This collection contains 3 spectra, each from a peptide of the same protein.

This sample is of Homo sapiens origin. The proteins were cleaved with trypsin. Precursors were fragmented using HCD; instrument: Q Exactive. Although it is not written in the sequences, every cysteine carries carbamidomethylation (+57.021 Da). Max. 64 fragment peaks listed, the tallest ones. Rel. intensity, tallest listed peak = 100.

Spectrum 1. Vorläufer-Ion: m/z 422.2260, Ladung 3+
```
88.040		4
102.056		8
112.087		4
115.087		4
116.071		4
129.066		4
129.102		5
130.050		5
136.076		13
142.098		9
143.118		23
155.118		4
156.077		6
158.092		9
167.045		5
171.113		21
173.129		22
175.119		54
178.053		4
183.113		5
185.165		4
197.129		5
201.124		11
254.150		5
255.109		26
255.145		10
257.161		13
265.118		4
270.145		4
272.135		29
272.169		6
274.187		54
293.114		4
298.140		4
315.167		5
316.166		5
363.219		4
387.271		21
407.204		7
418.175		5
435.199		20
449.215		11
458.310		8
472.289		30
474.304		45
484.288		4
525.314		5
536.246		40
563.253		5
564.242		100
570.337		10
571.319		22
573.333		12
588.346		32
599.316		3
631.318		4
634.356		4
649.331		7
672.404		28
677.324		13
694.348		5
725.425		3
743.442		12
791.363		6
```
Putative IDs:
#1 DRYEINSLVR (confident)
Assignments:
a1 88.04
E immonium 102.06
R-NH3 immonium 112.09
Y immonium 136.08
y1-NH3 158.09
internal-SL-CO 173.13
y1 175.12
internal-SL-H2O 183.11
internal-SL 201.12
b2-NH3 255.11
y2-NH3 257.16
internal-YE-CO 265.12
b2 272.14
y2 274.19
internal-YE 293.11
internal-INS 315.17
y3 387.27
a3 407.20
b3-NH3 418.18
b3 435.20
internal-RYE 449.22
y4 474.30
a4 536.25
b4 564.24
y5-H2O 570.34
y5-NH3 571.32
y5 588.35
a5 649.33
b5 677.32
b6 791.36

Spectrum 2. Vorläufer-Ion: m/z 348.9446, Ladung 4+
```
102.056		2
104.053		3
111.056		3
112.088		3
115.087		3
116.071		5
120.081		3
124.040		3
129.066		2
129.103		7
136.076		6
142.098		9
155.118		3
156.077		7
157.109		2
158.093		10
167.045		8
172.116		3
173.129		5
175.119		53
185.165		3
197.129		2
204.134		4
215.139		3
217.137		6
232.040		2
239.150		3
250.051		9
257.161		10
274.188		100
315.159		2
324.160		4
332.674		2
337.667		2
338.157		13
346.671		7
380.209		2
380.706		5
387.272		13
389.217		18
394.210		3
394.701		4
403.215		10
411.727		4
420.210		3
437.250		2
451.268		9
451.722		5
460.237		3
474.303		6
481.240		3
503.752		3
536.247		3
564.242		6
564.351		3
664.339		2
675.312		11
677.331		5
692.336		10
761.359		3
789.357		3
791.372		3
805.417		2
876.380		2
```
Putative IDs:
#1 KDRYEINSLVR (confident)
Assignments:
E immonium 102.06
R-NH3 immonium 112.09
Y immonium 136.08
y1-H2O 157.11
y1-NH3 158.09
y1 175.12
y2-NH3 257.16
y2 274.19
b5-H2O^2 337.67
b5-NH3^2 338.16
b5^2 346.67
y3 387.27
b6-H2O^2 394.21
b6-NH3^2 394.70
b6^2 403.22
b7-NH3^2 451.72
b7^2 460.24
y4 474.30
b8^2 503.75
internal-DRYE 564.24
a5 664.34
b5-NH3 675.31
b5 692.34
b6 805.42

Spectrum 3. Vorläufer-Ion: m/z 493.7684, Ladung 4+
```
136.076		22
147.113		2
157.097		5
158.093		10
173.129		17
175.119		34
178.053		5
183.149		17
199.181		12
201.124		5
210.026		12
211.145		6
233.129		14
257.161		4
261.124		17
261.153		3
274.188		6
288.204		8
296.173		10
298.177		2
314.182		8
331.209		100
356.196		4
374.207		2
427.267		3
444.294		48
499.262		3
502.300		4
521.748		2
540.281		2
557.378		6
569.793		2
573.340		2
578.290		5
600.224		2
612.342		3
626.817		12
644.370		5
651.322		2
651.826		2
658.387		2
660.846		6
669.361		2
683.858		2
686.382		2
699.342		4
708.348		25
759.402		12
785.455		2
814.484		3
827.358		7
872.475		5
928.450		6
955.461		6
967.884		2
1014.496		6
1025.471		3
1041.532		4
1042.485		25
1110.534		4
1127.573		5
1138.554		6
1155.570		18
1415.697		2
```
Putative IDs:
#1 YPISKARPNCGGNLLGVR (confident)
Assignments:
Y immonium 136.08
internal-GV 157.10
y1-NH3 158.09
internal-IS-CO 173.13
y1 175.12
internal-PI-CO 183.15
internal-IS 201.12
internal-PI 211.15
a2 233.13
y2-NH3 257.16
b2 261.12
y2 274.19
internal-PIS 298.18
y3-NH3 314.18
y3 331.21
b3-H2O 356.20
b3 374.21
y4-NH3 427.27
y4 444.29
y5 557.38
internal-PNCGGN 600.22
b12^2 651.32
b12^2 13C 651.83
y13-NH3^2 683.86
b13-H2O^2 699.34
b13^2 708.35
b13 1415.70

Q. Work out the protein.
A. Aggrecan core protein (ACAN, P16112).